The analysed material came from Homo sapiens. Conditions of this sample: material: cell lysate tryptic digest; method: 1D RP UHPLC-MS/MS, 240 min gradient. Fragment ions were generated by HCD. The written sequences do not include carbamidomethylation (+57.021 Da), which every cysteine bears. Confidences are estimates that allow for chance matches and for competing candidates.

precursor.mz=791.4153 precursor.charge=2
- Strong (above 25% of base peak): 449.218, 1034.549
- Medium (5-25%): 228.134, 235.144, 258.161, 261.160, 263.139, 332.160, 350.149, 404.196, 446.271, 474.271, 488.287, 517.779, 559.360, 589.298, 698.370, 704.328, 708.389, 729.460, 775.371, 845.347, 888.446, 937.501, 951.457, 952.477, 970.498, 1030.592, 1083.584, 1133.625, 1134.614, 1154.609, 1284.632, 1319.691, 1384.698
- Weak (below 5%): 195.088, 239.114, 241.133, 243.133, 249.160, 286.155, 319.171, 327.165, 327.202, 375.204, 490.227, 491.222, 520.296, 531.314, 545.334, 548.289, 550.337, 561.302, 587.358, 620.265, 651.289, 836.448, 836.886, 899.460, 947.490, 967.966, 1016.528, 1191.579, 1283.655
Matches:
1. VYWVPTQYVDAIK	near certain
Modified residues: none
Mass error: -4.9 ppm
Source protein: Ubiquitin domain-containing protein UBFD1 (UBFD1, O14562)
Location: 287-299
Taxon: Homo sapiens
What each peak is: a_2 (235.144), internal WV-CO (258.161), b_2 (263.139), internal WV (286.155), internal PTQ (327.165), internal YW (350.149), b_3 (449.218), internal PTQY (490.227), y_9^2+ (517.779), y_5 (545.334), b_4 (548.289), internal PTQYV (589.298), internal PTQYVD (704.328), y_6 (708.389), y_7 (836.448), y_8 (937.501), y_9-H2O (1016.528), y_9 (1034.549), y_10 (1133.625), y_11 (1319.691)